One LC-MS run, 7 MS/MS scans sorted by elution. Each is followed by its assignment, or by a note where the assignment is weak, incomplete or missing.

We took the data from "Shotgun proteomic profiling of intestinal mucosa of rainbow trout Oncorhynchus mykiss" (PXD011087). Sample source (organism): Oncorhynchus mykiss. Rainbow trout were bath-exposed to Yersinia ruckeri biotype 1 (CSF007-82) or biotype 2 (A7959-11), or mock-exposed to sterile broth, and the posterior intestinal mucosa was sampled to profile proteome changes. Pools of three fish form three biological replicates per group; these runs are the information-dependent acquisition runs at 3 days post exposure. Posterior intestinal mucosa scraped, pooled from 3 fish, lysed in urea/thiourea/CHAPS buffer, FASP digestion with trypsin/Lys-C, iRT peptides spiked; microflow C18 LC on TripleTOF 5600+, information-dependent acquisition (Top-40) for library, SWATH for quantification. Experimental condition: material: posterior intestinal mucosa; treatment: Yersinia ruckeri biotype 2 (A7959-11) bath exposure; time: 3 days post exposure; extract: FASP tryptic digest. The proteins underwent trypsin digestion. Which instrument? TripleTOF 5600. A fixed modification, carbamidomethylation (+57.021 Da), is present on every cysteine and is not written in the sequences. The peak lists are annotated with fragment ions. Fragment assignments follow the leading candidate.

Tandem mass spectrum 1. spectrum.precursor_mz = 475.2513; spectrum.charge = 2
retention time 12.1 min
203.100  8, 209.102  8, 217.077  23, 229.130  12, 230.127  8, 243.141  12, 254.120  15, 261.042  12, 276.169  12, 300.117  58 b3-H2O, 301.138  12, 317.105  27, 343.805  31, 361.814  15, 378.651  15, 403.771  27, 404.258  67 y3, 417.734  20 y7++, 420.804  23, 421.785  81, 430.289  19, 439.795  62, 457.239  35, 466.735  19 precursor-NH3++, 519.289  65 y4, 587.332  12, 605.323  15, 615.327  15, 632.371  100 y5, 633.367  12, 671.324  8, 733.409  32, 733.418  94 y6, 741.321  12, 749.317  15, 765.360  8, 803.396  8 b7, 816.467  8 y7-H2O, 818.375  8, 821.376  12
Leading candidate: DTTLDTRK
Probability correct: 98%
Alternatives: nothing close

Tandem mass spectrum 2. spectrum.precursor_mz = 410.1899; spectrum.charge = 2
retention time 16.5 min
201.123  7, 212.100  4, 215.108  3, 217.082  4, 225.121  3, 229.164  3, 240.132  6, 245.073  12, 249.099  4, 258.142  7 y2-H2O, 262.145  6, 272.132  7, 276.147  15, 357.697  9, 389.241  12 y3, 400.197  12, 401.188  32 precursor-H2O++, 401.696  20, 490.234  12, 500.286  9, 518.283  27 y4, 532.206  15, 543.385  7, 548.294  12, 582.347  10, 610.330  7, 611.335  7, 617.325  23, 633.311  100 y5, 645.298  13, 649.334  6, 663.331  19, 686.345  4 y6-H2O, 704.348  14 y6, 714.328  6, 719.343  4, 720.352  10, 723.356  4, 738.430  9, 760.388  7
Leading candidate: DADELEK
Probability correct: 80%
Alternatives: none of these (prob. 20%)

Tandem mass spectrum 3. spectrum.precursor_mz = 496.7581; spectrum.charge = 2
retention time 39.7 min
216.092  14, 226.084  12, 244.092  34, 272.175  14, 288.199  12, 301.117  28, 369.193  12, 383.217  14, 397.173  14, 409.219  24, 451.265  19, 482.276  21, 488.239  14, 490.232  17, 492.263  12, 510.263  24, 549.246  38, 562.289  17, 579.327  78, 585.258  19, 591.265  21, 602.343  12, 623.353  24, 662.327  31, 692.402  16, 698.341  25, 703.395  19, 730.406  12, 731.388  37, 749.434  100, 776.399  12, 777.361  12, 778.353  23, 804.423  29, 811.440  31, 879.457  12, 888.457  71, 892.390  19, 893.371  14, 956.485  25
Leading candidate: unknown

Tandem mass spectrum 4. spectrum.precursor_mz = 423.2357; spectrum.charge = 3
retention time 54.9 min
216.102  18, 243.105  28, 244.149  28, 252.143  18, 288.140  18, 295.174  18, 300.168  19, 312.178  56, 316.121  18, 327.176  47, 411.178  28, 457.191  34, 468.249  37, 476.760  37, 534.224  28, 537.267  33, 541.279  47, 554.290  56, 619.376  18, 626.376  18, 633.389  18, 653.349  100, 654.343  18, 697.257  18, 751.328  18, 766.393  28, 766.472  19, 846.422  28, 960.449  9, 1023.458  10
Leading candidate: none found

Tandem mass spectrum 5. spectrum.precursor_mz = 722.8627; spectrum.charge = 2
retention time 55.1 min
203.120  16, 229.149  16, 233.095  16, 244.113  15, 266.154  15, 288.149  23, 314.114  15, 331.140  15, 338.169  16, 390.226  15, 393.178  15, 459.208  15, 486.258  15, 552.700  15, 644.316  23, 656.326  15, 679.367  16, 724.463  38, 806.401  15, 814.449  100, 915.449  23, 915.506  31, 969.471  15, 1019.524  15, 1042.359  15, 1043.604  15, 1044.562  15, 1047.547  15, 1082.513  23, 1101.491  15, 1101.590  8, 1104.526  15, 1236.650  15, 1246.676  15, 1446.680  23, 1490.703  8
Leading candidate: no peptide assigned

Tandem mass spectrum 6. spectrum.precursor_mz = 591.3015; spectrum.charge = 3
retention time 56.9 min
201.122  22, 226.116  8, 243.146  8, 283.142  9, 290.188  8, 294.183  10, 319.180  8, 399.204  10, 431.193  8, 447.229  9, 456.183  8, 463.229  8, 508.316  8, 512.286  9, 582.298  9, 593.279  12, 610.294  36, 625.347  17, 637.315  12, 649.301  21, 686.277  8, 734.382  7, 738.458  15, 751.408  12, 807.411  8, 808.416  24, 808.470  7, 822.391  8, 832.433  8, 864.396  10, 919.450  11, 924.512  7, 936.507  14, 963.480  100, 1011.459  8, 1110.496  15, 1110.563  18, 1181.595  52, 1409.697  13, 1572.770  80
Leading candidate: no peptide assigned

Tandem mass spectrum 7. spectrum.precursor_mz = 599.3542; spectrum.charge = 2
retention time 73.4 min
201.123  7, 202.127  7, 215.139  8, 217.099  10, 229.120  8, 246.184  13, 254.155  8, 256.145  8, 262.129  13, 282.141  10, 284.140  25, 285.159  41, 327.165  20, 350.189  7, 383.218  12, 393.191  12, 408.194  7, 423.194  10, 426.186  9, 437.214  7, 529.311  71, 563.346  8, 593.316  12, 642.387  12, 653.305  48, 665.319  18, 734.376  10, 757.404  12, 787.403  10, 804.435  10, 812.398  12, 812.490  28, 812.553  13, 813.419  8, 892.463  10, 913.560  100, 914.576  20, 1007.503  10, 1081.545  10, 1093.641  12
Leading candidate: not identified